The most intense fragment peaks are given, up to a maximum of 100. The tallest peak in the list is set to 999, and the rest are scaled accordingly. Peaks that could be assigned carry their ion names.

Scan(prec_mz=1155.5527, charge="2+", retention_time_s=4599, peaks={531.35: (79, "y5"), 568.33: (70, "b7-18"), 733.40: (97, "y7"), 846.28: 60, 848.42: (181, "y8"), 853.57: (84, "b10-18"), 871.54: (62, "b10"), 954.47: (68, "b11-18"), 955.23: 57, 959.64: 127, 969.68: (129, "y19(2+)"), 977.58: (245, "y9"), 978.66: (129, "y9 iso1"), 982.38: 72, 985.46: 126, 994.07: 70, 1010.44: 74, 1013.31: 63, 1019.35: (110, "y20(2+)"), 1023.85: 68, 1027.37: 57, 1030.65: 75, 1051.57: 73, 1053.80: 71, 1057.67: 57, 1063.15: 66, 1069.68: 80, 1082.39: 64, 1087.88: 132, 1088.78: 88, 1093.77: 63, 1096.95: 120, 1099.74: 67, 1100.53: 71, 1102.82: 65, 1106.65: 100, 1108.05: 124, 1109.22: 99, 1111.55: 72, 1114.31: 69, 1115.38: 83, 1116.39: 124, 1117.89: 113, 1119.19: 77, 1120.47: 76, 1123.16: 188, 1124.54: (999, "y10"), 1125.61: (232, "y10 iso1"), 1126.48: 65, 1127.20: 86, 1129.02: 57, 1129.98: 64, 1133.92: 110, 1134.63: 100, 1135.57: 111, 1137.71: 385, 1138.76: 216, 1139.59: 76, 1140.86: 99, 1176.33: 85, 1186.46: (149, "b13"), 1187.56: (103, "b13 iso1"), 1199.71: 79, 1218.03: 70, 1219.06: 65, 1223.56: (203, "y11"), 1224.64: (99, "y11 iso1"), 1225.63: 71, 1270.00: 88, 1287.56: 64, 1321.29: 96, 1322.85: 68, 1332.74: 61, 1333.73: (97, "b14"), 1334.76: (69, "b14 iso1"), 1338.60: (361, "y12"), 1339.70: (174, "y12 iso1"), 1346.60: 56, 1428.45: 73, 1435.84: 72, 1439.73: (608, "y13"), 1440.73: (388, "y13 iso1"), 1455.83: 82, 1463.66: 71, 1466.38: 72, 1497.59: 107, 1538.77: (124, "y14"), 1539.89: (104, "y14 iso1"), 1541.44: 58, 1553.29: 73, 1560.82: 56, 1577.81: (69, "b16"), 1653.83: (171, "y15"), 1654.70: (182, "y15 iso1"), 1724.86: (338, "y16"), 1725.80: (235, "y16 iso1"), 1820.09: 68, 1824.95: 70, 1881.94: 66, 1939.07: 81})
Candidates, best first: {"DASVGGVADVTDVFEDSDSGVIR": 0.90}
Mods: none
Formula: C96H152N26O40
Share of listed intensity explained: 49%
Bonds covered: 13 of 22
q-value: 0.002
Organism: Haloferax volcanii
Precursor neutral mass: 2309.091 Da
Residues the ladder does not order: D1-S3, G5-V7, S17-D18, S19-R23

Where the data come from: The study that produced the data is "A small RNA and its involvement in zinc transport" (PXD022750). The sample was prepared from Haloferax volcanii. Cells lysed by sonication; cytosolic and membrane fractions separated by ultracentrifugation; 20 µg protein by 1D SDS-PAGE, 10 gel slices, in-gel trypsin digestion; C18 nano-LC (EASY-nLC II), 86 min gradient, LTQ Orbitrap Velos Pro, label-free. Protease for the digest: trypsin. Data were collected with CID fragmentation on LTQ Orbitrap Velos. Fragment m/z values are accurate only to about 0.5.